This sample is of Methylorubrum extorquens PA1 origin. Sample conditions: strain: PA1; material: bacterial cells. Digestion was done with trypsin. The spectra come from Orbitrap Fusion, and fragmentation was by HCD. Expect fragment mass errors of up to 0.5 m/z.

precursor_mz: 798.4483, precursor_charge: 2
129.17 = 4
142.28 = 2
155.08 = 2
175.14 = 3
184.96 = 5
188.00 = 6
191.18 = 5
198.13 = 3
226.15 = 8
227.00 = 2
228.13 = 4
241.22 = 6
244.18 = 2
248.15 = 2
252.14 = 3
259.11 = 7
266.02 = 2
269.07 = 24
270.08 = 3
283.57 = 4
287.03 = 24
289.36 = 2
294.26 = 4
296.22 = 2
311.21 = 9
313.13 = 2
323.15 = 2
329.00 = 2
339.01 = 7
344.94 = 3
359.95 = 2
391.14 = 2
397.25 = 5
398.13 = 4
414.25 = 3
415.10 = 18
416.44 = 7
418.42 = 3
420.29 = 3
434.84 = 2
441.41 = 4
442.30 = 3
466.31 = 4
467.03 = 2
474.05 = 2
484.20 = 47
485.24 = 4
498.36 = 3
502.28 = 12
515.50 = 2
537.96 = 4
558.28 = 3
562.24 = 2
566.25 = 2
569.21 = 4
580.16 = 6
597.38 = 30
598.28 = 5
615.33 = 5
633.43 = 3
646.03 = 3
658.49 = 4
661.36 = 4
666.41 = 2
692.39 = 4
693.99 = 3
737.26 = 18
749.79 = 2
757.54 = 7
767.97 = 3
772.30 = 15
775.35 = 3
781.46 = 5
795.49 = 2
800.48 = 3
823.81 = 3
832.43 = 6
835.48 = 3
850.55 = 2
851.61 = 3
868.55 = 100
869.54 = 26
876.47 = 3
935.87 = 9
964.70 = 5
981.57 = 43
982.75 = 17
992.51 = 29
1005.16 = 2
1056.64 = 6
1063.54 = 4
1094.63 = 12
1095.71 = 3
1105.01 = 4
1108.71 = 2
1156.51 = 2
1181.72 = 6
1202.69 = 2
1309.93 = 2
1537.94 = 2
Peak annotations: y1 +R (175.14); y4 +GAL (416.44); y7 +GGQ (658.49); y9 +PL (868.55); y10 +I (981.57); y11 +I (1094.63); y12 +S (1181.72); b2 +[+43.0058]-GS (188.00); b3 +V (287.03); b4 +Q (415.10); b5 +S (502.28); b6 +I (615.33); b3-H2O (269.07); b4-H2O (397.25); b5-H2O (484.20); b6-H2O (597.38); a3 (259.11); y9 13C (869.54); y10 13C (982.75); y11 13C (1095.71)
Shortlist:
#1 [+43.0058]-GSVQSIIPLGGQGALR, probability 0.85
Modified residues: carbamylation on the N-terminus | Calculated monoisotopic mass: 1594.8791 Da | Share of listed intensity explained: 55% | Bonds covered: 9 of 15 | Protein's organism: Methylorubrum extorquens | Residues the ladder does not order: G1-S2, P8-L9, G10-Q12, G13-L15